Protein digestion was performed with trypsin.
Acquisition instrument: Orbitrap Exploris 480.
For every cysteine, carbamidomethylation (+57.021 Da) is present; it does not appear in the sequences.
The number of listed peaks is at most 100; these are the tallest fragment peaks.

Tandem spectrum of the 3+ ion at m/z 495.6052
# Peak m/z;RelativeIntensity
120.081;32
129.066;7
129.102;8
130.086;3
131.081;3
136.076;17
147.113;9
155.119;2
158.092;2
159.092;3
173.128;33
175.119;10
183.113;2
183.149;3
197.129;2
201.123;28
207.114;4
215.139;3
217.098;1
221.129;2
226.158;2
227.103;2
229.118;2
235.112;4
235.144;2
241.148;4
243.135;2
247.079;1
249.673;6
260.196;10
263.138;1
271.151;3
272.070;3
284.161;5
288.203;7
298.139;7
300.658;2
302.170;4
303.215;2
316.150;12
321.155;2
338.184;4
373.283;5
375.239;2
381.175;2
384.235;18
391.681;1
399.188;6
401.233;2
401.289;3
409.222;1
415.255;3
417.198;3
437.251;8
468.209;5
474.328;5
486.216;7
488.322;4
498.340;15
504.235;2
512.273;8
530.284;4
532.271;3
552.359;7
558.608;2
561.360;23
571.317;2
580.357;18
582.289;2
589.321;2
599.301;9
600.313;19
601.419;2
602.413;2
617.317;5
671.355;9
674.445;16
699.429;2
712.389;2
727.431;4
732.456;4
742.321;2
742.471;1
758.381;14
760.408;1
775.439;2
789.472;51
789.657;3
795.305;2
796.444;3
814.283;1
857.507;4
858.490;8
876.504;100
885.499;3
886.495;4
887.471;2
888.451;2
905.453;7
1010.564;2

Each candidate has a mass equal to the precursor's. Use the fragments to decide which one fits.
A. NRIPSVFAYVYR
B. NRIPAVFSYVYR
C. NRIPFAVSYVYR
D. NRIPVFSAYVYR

D, NRIPVFSAYVYR. Series b and y, matched ions: 10 for A, 9 for B, 9 for C and 14 for D.

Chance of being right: 99%
Peak identities: 120.081: imm. F; 600.313: y(4)+; 384.235: b(3)+; 580.357: b(5)+; 136.076: imm. Y; 758.381: y(6)+; 175.119: y(1)+; 671.355: y(5)+; 437.251: y(3)+; 905.453: y(7)+; 552.359: a(5)+; 727.431: b(6)+; 241.148: b(4)++; 338.184: y(2)+; 885.499: b(8)+; 271.151: b(2)+; 796.444: b(7)-H2O+; 699.429: a(6)+; 321.155: y(2)-NH3+; 300.658: y(4)++; 158.092: y(1)-NH3+
Probably co-isolated: ISDISTILK/2 at m/z 495.30, with 147.113: y(1)+; 201.123: b(2)+; 260.196: y(2)+; 316.150: b(3)+; 373.283: y(3)+; 474.328: y(4)+; 561.360: y(5)+; 617.317: b(6)+; 674.445: y(6)+; 789.472: y(7)+; 876.504: y(8)+